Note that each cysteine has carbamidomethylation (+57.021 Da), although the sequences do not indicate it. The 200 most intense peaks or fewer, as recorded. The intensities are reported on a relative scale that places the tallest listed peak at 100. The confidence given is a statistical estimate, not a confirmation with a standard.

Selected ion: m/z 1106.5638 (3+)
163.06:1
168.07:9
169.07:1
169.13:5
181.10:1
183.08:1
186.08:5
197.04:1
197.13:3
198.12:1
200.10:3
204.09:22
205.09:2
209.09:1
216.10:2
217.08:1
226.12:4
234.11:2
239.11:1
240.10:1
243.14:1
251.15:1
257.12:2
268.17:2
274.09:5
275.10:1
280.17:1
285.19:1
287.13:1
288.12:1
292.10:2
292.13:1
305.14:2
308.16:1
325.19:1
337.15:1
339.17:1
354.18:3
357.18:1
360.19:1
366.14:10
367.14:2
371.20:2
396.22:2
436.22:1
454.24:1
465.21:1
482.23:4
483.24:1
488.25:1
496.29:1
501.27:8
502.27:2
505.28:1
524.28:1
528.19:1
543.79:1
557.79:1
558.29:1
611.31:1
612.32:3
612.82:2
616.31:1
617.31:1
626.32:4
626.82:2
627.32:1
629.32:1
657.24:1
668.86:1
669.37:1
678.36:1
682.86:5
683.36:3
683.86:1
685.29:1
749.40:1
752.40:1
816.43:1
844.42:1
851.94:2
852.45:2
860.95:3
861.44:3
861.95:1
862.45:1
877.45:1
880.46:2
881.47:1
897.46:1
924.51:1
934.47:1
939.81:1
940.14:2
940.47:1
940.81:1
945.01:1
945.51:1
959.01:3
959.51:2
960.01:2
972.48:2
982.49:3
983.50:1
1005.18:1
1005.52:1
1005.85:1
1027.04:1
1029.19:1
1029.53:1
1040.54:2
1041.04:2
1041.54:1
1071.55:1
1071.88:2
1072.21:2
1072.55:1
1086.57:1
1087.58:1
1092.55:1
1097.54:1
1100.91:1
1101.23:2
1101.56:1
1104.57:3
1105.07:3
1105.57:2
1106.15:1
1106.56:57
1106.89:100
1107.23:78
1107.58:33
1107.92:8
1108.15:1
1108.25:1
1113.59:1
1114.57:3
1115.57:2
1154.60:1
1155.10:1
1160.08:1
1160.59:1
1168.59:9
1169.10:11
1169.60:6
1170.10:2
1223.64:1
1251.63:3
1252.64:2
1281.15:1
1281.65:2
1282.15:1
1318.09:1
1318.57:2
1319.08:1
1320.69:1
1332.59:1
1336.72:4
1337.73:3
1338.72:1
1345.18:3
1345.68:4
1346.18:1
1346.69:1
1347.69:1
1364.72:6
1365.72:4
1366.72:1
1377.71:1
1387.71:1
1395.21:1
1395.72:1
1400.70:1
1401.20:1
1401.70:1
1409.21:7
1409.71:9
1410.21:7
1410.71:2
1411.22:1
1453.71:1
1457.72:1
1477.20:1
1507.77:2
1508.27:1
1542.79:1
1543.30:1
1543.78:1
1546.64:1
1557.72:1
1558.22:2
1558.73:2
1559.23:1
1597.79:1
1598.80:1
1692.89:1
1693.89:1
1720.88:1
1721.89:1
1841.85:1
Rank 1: RPLEQQQPHHIPTSAPVYQQPQQQPVAQS
Certainty: very high
Calculated mass: 3316.6701 Da
Precursor error: -0.2 ppm
Bonds covered: 17 of 28
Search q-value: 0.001
Neutral mass: 3316.670 Da
Termini: one end was not made by the enzyme
Fragment annotation:
1106.89 p^3 13C
1107.23 p^3 13C2
1106.56 p^3
1107.58 p^3 13C3
1169.10 b20^2 13C
1168.59 b20^2
1409.71 b24^2 13C
501.27 y5
1409.21 b24^2
1410.21 b24^2 13C2
1169.60 b20^2 13C2
1364.72 b11
682.86 b11^2
1345.68 b23^2 13C
1365.72 b11 13C
626.32 b10^2
1336.72 a11
482.23 internal QQQP
1104.57 b19^2
1105.07 b19^2 13C
354.18 internal QQP
683.36 internal PHHIPT
861.44 b15^2 13C
860.95 b15^2
1337.73 a11 13C
982.49 y9
1114.57 b9
959.01 b17^2
1251.63 b10
1345.18 b23^2
880.46 b7
396.22 internal QPVA
626.82 b10^2 13C
1040.54 b18^2
1105.57 b19^2 13C2
959.51 b17^2 13C
1410.71 b24^2 13C3
216.10 y2-H2O
268.17 internal APV
1041.04 b18^2 13C
852.45 b15-H2O^2 13C
234.11 y2
1170.10 b20^2 13C3
1281.65 b22^2 13C
1115.57 b9 13C
851.94 b15-H2O^2
1252.64 b10 13C
305.14 y3
960.01 b17^2 13C2
502.27 y5 13C
1281.15 b22^2
1346.18 b23^2 13C2
983.50 y9 13C
1401.20 b24-NH3^2 13C
217.08 y2-NH3
616.31 internal PVYQQ
1223.64 a10
557.79 b9^2
1543.30 b27^2 13C
1543.78 b27^2 13C2
1366.72 b11 13C2
488.25 internal PVYQ
1346.69 b23^2 13C3
1097.54 b9-NH3
816.43 b14-H2O^2
1282.15 b22^2 13C2
627.32 b10^2 13C2
1086.57 a9
881.47 b7 13C
1542.79 b27^2
1160.08 b20-NH3^2
1041.54 b18^2 13C2
288.12 y3-NH3
861.95 b15^2 13C2
629.32 y6
1721.89 b15 13C
1160.59 b20-NH3^2 13C
1400.70 b24-NH3^2
611.31 y6-H2O
558.29 b9^2 13C
287.13 y3-H2O
496.29 b4
1720.88 b15
483.24 internal QQQP 13C
678.36 internal PQQQPV
1693.89 a15 13C
357.18 internal PTSA
1087.58 a9 13C
1401.70 b24-NH3^2 13C2
1692.89 a15
617.31 internal PVYQQ 13C
1597.79 y14
325.19 internal QPV
1598.80 y14 13C
1457.72 b25^2
360.19 internal PVY
752.40 b6
862.45 b15^2 13C3

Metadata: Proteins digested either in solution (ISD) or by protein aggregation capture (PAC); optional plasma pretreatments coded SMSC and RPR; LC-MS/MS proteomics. enzyme=trypsin. Fragmentation type: HCD.